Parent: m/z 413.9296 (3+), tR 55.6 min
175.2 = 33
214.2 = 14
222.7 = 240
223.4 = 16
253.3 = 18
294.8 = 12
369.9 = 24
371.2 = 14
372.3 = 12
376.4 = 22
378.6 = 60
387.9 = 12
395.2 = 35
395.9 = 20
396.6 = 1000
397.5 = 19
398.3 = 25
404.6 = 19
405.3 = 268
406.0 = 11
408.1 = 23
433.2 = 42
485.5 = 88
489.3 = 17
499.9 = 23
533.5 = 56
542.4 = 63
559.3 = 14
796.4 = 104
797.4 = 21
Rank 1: [TMT6plex]-AAIPVDLRR - secure
Mods: a TMT 6/10/11-plex tag on the N-terminus
Theoretical neutral mass: 1238.7662 Da
Precursor mass error: +0.6 ppm
Backbone bonds with an ion: 3 of 8
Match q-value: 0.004
Source protein: General transcription factor 3C polypeptide 5 (Gtf3c5, Q8R2T8)
Residues: 12-20
Taxon: Mus musculus
Neutral mass: 1238.767 Da
Order not fixed by the main ion series: A1-I3, P4-D6, L7-R8
Peaks accounted for: 175.2 y1+ +R, 222.7 y3++ +LR, 378.6 y6++ +PVD, 485.5 b3+ +[TMT6plex]-AAI, 796.4 b6+ +PVD, 533.5 b8++ +LR, 542.4 y4-NH3+, 408.1 parent-H2O+++, 797.4 b6+ isotope

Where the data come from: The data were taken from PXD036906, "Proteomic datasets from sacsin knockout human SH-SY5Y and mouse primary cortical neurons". Sample origin: Mus musculus. Cleaved with trypsin. Dissociation method: CID. The fragment scans are low resolution (about ±0.5 m/z).